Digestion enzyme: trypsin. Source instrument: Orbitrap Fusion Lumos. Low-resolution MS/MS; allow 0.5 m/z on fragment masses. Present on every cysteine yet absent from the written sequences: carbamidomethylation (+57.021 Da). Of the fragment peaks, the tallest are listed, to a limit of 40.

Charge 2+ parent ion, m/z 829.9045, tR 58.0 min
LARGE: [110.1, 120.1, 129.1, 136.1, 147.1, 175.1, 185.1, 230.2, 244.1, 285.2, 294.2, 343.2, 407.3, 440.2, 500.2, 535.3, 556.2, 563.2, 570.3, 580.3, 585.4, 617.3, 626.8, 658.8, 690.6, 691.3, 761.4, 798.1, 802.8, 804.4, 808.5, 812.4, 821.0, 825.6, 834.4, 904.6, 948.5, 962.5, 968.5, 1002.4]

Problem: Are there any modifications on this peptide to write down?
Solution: Yes, the peptide has methylation on E6 and oxidation on M12.

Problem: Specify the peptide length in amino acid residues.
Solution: Its length is 13 residues.

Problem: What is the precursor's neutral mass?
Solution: M = (m/z − 1.00728) × 2 = 1657.794 Da.

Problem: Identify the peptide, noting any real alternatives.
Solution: YDFHQE(me)PAHILM(ox)K
Confidence: 0.90
Other contenders: none close

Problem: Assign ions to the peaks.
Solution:
ion	m/z
y1	147.1
y2	294.2
y3	407.3
y7	825.6
y8	968.5
y10++	617.3
b4	563.2
b5	691.3
b6	834.4
b8	1002.4
b9++	570.3
b10++	626.8
y1-H2O	129.1
y7-NH3	808.5
a4	535.3
prec-H2O++	821.0
imm. H	110.1
imm. F	120.1

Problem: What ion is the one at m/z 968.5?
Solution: The ion y8 accounts for m/z 968.5: the last 8 residues (EPAHILMK), charge 1+.

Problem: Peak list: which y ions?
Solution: y1, y2, y3, y7, y8 and y10.